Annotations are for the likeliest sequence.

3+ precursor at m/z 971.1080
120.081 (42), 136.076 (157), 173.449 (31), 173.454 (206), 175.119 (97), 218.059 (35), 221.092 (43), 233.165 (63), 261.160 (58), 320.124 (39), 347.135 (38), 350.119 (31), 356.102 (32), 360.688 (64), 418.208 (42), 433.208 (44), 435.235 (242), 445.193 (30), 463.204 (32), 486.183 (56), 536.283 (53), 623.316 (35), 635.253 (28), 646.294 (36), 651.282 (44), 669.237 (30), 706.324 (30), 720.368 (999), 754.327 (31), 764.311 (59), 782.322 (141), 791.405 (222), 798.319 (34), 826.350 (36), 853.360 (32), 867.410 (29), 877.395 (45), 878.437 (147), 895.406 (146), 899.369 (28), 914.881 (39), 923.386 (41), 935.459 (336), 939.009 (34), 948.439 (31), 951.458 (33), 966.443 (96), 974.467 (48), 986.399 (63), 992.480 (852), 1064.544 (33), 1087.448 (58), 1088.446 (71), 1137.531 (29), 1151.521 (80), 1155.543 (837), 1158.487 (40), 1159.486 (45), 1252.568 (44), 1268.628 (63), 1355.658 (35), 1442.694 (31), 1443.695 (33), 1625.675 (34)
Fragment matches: 175.119: y1 +R | 435.235: y3 +PY | 536.283: y4 +T | 623.316: y5 +S | 720.368: y6 +P | 360.688: y6^2+ | 791.405: y7 +A | 878.437: y8 +S | 935.459: y9 +G | 992.480: y10 +G | 1155.543: y11 +Y | 1268.628: y12 +I | 1355.658: y13 +S | 1442.694: y14 +S | 261.160: b2 +LF | 433.208: b4 +GD | 651.282: b6 +SM | 782.322: b7 +M | 895.406: b8 +I | 966.443: b9 +A | 1151.521: b11 +NA | 1252.568: b12 +T | 418.208: y3-NH3 | 974.467: y10-H2O | 1137.531: y11-H2O | 764.311: b7-H2O | 877.395: b8-H2O | 948.439: b9-H2O | 1625.675: b16-H2O | 233.165: a2 | 754.327: a7 | 867.410: a8 | 218.059: int. GC[Carbamidomethyl] | 221.092: int. YG | 320.124: int. FGD | 350.119: int. SMM | 463.204: int. SMMI | 120.081: imm F | 136.076: imm Y | 1443.695: y14 isotope
Sequence: LFGDSMMIANATGC[Carbamidomethyl]SSIYGGSAPSTPYR - firm
Modified residues: carbamidomethylation on C14
Elemental formula: C124H191N33O42S3
Calculated monoisotopic mass: 2910.2987 Da
Intensity explained: 83%
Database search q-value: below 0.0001
Species: Sulfurospirillum multivorans

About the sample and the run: The study's record names Sulfurospirillum multivorans and Sulfurospirillum cavolei NBRC 109482. Conditions of this sample: material: cells; extract: crude extract, short SDS gel cleanup. The protease used was trypsin. Instrument: Orbitrap Fusion; fragmentation: HCD.